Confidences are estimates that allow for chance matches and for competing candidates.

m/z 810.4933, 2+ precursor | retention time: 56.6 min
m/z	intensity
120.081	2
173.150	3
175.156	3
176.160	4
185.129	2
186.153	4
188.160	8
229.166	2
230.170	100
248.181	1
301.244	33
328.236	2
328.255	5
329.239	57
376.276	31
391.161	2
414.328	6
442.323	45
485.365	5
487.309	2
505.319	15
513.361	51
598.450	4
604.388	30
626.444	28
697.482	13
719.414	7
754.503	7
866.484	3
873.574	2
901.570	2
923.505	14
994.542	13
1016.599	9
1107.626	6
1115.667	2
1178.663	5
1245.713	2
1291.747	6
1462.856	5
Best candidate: [TMT6plex]-VLALAGFDVEK[TMT6plex]
Probability correct: 99%
Runners-up: none
PTMs: a TMT 6/10/11-plex tag on the N-terminus and a TMT 6/10/11-plex tag on K11
Error: +1.3 ppm
Matched intensity: 93%
Cleavages seen: 10 of 10
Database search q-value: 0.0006
From protein: Protein LZIC (Lzic, Q8K3C3)
Position in protein: 177-187
Measured neutral mass: 1618.972 Da
Matched peaks:
- 230.170: whole tag
- 329.239: b1
- 513.361: b3
- 442.323: b2
- 301.244: a1
- 376.276: y1
- 604.388: y3
- 626.444: b4
- 505.319: y2
- 923.505: y6
- 994.542: y7
- 697.482: b5
- 1016.599: b8
- 754.503: b6
- 719.414: y4
- 1107.626: y8
- 414.328: a2
- 1291.747: y10
- 1178.663: y9
- 485.365: a3
- 598.450: a4
- 866.484: y5
- 487.309: y2-H2O
- 120.081: Imm-F
- 901.570: b7
- 391.161: AGFD internal
- 873.574: a7
- 1115.667: b9
- 185.129: LA internal

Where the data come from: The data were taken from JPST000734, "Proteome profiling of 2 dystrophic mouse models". The sample analysed here came from Mus musculus. Sample conditions: strain: C57BL/6 background; material: tibialis anterior muscle; health: mixed: healthy and Duchenne muscular dystrophy models; multiplexed genotypes: wild type, mdx, mdx52 (3 mice each); fraction: IEF fraction 48. Protein cleavage by trypsin. The fragmentation method was HCD, and the measurements were made on Q Exactive.